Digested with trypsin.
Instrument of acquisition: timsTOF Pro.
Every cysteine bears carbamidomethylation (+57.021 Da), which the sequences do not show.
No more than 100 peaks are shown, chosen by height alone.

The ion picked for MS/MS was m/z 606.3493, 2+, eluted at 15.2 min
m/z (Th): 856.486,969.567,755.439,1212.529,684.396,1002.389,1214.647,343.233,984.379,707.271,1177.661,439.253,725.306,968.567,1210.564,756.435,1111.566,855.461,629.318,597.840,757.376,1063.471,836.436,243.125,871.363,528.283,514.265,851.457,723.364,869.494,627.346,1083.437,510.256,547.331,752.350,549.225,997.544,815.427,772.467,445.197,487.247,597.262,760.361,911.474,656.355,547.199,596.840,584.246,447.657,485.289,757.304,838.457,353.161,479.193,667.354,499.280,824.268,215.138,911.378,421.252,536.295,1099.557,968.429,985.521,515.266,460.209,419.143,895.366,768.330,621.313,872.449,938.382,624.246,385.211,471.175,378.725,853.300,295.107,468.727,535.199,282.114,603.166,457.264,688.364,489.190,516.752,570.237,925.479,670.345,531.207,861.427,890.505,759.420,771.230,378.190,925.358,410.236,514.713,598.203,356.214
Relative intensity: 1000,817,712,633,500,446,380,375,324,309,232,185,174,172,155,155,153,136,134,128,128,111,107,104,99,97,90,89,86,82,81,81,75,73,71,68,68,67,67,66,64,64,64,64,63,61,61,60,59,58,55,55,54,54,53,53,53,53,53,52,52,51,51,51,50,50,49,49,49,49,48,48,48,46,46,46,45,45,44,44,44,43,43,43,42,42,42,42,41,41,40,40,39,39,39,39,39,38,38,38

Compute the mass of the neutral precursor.
1210.684 Da, the result of (m/z minus 1.00728) times 2.

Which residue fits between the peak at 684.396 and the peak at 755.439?
The gap is 71.043, which matches alanine (A), residue mass 71.037.

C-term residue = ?
That is lysine (K).

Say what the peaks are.
- 215.14: a2
- 343.23: y3
- 356.21: b3
- 410.24: int(NVPV)
- 439.25: b4-18
- 457.26: b4
- 485.29: y9^2+
- 597.84: prec-17^2+
- 656.36: b6
- 684.40: y6
- 755.44: y7
- 851.46: b8-18
- 856.49: y8
- 969.57: y9

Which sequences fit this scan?
EILTAQNVPVK (prob. 0.99)

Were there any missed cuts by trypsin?
None.

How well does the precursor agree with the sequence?
The error is -6.7 ppm relative to the theoretical m/z of 606.3533.